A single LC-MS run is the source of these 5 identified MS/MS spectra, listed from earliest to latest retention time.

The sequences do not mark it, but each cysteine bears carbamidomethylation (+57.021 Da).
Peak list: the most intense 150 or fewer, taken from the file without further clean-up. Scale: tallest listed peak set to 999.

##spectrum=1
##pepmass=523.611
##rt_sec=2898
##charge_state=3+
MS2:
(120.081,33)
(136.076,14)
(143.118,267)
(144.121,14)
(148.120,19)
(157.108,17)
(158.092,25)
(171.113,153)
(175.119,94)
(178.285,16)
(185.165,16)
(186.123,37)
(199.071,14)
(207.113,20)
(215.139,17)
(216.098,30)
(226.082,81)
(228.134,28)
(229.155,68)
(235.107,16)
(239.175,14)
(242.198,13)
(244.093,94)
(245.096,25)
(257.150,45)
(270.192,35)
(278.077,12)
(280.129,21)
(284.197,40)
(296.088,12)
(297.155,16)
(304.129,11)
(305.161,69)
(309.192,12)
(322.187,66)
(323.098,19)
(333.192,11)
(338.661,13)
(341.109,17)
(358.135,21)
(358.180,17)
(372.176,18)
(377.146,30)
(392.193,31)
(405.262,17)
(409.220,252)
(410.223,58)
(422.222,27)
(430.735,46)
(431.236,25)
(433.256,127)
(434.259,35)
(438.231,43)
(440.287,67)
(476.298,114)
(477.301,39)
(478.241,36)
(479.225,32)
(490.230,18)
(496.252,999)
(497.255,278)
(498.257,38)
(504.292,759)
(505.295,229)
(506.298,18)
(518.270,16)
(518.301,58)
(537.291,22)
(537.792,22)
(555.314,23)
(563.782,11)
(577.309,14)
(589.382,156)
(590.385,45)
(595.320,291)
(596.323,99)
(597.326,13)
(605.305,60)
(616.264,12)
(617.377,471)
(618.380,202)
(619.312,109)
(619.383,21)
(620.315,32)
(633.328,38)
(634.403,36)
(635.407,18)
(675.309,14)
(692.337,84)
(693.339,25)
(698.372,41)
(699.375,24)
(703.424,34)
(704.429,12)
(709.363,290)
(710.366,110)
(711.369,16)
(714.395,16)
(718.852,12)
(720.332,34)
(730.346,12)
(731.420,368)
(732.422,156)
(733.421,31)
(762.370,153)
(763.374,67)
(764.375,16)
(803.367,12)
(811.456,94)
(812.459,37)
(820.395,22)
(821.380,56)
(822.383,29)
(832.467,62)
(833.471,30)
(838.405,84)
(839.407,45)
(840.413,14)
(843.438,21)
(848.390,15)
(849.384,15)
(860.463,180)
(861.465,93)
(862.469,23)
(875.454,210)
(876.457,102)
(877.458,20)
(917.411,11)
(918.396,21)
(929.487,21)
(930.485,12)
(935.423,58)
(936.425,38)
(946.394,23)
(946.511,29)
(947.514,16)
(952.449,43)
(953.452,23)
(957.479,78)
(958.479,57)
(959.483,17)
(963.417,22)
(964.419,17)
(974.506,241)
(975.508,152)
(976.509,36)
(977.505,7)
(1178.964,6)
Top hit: RIYALNENVSSFR (99%)
Theoretical neutral mass: 1567.8107 Da
Protein: UV radiation resistance-associated gene protein (UVRAG, Q9P2Y5)
Organism: Homo sapiens
Order not fixed by the main ion series: R1-I2
Matched peaks: 496.252 [y4], 504.292 [b4], 617.377 [b5], 731.420 [b6], 595.320 [y5], 709.363 [y6], 497.255 [y4 isotope], 409.220 [y3], 974.506 [b8], 505.295 [b4 isotope], 618.380 [b5 isotope], 860.463 [b7], 732.422 [b6 isotope], 589.382 [a5], 975.508 [b8 isotope], 433.256 [b3], 476.298 [a4], 710.366 [y6 isotope], 596.323 [y5 isotope], 175.119 [y1], 244.093 [NE internal], 861.465 [b7 isotope], 838.405 [y7], 692.337 [y6-NH3], 226.082 [NE-H2O internal], 957.479 [b8-NH3], 305.161 [y2-NH3], 322.187 [y2], 832.467 [a7], 410.223 [y3 isotope], 935.423 [y8-NH3], 958.479 [b8-NH3 isotope], 821.380 [y7-NH3], 430.735 [b7 2+], 590.385 [a5 isotope], 839.407 [y7 isotope], 952.449 [y8], 477.301 [a4 isotope], 498.257 [y4 2nd isotope], 936.425 [y8-NH3 isotope], 478.241 [y4-H2O], 976.509 [b8 2nd isotope], 270.192 [b2], 434.259 [b3 isotope], 703.424 [a6], 120.081 [F immonium], 479.225 [y4-NH3], 733.421 [b6 2nd isotope], 392.193 [y3-NH3], 833.471 [a7 isotope], 216.098 [NE-CO internal], 946.511 [a8], 822.383 [y7-NH3 isotope], 228.134 [LN internal], 422.222 [b7-NH3 2+], 245.096 [NE internal isotope], 158.092 [y1-NH3], 693.339 [y6-NH3 isotope], 431.236 [b7 2+ isotope], 953.452 [y8 isotope], 862.469 [b7 2nd isotope], 537.291 [b9 2+], 820.395 [y7-H2O], 537.792 [b9 2+ isotope], 843.438 [b7-NH3], 619.383 [b5 2nd isotope], 358.135 [NEN internal], 207.113 [YA-CO internal], 506.298 [b4 2nd isotope], 157.108 [y1-H2O], 959.483 [b8-NH3 2nd isotope], 405.262 [a3], 714.395 [b6-NH3], 235.107 [YA internal], 947.514 [a8 isotope], 711.369 [y6 2nd isotope], 577.309 [y5-H2O], 136.076 [Y immonium], 840.413 [y7 2nd isotope], 242.198 [a2], 597.326 [y5 2nd isotope], 704.429 [a6 isotope], 309.192 [b5 2+], 977.505 [b8 3rd isotope]

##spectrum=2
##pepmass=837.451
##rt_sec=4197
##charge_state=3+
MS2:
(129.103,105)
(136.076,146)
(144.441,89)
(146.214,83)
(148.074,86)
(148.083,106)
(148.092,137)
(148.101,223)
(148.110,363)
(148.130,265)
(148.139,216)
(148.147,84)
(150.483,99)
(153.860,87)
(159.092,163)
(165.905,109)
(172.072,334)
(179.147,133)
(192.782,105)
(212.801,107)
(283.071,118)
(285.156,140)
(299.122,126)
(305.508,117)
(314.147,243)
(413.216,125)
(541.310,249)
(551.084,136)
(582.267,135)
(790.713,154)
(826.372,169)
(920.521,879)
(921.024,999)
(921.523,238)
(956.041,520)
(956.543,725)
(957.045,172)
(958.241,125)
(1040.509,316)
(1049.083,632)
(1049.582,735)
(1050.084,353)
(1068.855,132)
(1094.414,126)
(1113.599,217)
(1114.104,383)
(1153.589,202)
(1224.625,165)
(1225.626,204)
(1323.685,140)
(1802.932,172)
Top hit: GNLEWAPPRPQIIFNVHPAPTR (90%)
Theoretical neutral mass: 2509.3342 Da
Protein: Run domain Beclin-1-interacting and cysteine-rich domain-containing protein (RUBCN, Q92622)
Organism: Homo sapiens
Order not fixed by the main ion series: G1-N2, P7-H17, P18-R22
Matched peaks: 921.024 [y16 2+ isotope], 920.521 [y16 2+], 1049.582 [y18 2+ isotope], 956.543 [y17 2+ isotope], 1049.083 [y18 2+], 956.041 [y17 2+], 1114.104 [y19 2+ isotope], 1050.084 [y18 2+ 2nd isotope], 172.072 [b2], 541.310 [y5], 921.523 [y16 2+ 2nd isotope], 1113.599 [y19 2+], 957.045 [y17 2+ 2nd isotope], 159.092 [W immonium], 285.156 [b3], 582.267 [b5-H2O]

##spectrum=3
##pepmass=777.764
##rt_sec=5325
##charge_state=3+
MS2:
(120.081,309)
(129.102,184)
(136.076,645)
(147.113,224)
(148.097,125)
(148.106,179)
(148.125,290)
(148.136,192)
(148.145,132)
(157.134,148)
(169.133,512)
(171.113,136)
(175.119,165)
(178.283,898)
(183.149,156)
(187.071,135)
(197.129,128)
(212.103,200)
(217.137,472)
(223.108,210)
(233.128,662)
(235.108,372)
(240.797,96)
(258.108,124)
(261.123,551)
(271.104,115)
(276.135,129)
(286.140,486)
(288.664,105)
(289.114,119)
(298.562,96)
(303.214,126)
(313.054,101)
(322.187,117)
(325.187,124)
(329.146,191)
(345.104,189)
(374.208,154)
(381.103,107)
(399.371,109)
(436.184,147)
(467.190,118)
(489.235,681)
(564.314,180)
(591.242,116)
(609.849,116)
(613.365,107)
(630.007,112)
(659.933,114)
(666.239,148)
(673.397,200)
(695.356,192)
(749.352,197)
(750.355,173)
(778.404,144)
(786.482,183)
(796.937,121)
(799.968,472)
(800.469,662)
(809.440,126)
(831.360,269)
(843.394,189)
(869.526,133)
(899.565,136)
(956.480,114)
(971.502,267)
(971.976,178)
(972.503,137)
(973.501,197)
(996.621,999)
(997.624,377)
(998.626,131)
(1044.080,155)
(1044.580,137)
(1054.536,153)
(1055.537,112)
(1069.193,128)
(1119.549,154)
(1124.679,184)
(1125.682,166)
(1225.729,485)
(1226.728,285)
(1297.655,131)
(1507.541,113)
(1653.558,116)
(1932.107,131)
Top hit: LMPYLDPYITQPIIQIERK (99%)
Theoretical neutral mass: 2330.2708 Da
Protein: Phosphoinositide 3-kinase regulatory subunit 4 (PIK3R4, Q99570)
Organism: Homo sapiens
Order not fixed by the main ion series: L1-M2, P3-D6, P7-I9, Q15-E17
Matched peaks: 996.621 [y8], 489.235 [PYLD internal], 800.469 [y13 2+ isotope], 136.076 [Y immonium], 1225.729 [y10], 217.137 [a2], 799.968 [y13 2+], 997.624 [y8 isotope], 1226.728 [y10 isotope], 147.113 [y1], 673.397 [y5], 749.352 [PYLDPY internal], 129.102 [y1-H2O], 1124.679 [y9], 786.482 [y6], 750.355 [PYLDPY internal isotope], 1125.682 [y9 isotope], 1044.080 [y17 2+], 374.208 [PYL internal], 1044.580 [y17 2+ isotope], 899.565 [y7], 998.626 [y8 2nd isotope], 303.214 [y2], 613.365 [y10 2+]

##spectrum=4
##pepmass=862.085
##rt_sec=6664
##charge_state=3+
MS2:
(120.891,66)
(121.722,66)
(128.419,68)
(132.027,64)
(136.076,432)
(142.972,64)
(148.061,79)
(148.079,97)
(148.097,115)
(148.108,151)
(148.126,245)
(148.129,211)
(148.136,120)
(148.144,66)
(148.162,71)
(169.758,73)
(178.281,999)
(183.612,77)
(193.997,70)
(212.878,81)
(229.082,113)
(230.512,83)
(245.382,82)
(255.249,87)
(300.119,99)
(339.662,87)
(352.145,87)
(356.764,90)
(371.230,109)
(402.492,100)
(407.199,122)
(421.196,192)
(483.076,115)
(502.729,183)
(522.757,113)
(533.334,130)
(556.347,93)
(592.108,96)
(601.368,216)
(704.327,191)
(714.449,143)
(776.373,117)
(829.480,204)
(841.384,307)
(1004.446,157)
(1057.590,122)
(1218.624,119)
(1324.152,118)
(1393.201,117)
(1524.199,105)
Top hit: [+42.0106]-GEAEKFHYIYSCDLDINVQLK (90%)
Theoretical neutral mass: 2583.2315 Da
Protein: Phosphatidylinositol 3-kinase catalytic subunit type 3 (PIK3C3, Q8NEB9)
Organism: Homo sapiens
Order not fixed by the main ion series: G1-E2, E4-F6, I9-C12, D13-L14, N17-K21
Matched peaks: 136.076 [Y immonium], 841.384 [b7], 601.368 [y5], 829.480 [y7], 421.196 [b7 2+], 704.327 [b6], 502.729 [b8 2+], 1004.446 [b8], 714.449 [y6], 1057.590 [y9], 229.082 [b2], 371.230 [y3-NH3], 300.119 [b3]

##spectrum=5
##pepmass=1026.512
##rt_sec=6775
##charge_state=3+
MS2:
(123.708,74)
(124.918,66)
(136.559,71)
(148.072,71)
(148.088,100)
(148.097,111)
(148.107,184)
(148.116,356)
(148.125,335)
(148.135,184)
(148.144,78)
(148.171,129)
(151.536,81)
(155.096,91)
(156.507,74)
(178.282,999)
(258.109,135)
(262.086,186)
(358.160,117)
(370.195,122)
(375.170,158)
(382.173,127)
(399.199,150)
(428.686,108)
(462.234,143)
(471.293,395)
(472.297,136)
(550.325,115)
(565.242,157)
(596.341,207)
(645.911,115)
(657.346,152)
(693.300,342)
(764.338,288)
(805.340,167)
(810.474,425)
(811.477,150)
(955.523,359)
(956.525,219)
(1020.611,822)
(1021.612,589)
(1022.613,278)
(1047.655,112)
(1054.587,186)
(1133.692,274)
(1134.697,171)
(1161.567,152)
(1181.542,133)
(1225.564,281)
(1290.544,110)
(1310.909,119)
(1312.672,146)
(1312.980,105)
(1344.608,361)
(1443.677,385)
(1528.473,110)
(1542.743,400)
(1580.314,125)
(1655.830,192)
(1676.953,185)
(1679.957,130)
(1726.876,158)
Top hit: KLNSGDNLIVEEAVQELNSFLAQENM[+15.9949]R (90%)
Theoretical neutral mass: 3076.5135 Da
Protein: E3 ubiquitin-protein ligase BRE1A (RNF20, Q5VTR2)
Organism: Homo sapiens
Order not fixed by the main ion series: K1-I9, A13-L17, N18-L21, E24-R27
Matched peaks: 955.523 [b9], 693.300 [y5], 764.338 [y6], 1225.564 [y10], 956.525 [b9 isotope], 1054.587 [b10], 565.242 [y4], 1161.567 [y10-CH4SO], 1312.672 [b12]

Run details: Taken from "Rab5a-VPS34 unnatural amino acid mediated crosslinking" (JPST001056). Sample source (organism): Homo sapiens. The sample: material: SDS-PAGE gel band of crosslinked product (~126 kDa); treatment: crosslinking with Rab5a(Q79L)-GTP carrying BrCO6K at position 84; crosslinking partner: VPS34 complex II. Proteins were digested with trypsin. These spectra were measured on Orbitrap Fusion Lumos.